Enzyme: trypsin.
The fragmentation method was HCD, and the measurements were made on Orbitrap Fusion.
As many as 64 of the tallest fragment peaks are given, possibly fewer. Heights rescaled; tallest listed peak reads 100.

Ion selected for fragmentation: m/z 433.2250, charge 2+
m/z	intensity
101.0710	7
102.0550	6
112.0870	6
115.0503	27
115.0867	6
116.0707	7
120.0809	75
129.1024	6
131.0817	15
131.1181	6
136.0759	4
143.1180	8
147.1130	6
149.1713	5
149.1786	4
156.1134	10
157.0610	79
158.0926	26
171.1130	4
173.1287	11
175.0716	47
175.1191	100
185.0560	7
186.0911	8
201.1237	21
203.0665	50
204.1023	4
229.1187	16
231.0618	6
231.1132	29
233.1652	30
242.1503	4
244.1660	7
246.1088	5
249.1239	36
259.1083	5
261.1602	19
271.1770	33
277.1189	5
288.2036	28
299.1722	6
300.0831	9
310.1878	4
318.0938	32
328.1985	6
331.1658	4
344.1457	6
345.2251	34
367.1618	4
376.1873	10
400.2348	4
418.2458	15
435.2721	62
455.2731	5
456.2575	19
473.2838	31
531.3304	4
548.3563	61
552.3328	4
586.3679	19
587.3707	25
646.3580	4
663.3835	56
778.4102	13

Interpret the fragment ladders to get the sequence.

Precursor record: m/z 433.2250 | charge 2+ | neutral mass 864.435 Da.

y series (read from the C-terminus; start 19.018, water plus a proton):
y1 175.1191: +156.1013 = R
y2 288.2036: +113.0845 = L/I
y3 435.2721: +147.0685 = F
y4 548.3563: +113.0842 = L/I
y5 663.3835: +115.0272 = D
y6 778.4102: +115.0267 = D
Between the last y ion and the whole peptide (MH+): 87.03 = S

From a start of one proton (1.007), the b ions read from the N-terminal end:
b2 203.0665: +202.0592 = perhaps A + M, or D + S (order unknown)
b3 318.0938: +115.0273 = D

The spectrum is assigned to SDDLFLR, calculated mass 864.434 Da. Caveat: nothing in these steps tells L from I.

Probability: 0.99
Fragment annotation:
* 112.0870 = R-17 immonium
* 120.0809 = F immonium
* 158.0926 = y1-17
* 175.0716 = a2
* 175.1191 = y1
* 185.0560 = b2-18
* 201.1237 = internal-DL-28
* 203.0665 = b2
* 229.1187 = internal-DL
* 231.0618 = internal-DD
* 233.1652 = internal-LF-28
* 261.1602 = internal-LF
* 271.1770 = y2-17
* 288.2036 = y2
* 300.0831 = b3-18
* 318.0938 = b3
* 344.1457 = internal-DDL
* 376.1873 = internal-DLF
* 418.2458 = y3-17
* 435.2721 = y3
* 531.3304 = y4-17
* 548.3563 = y4
* 646.3580 = y5-17
* 663.3835 = y5
* 778.4102 = y6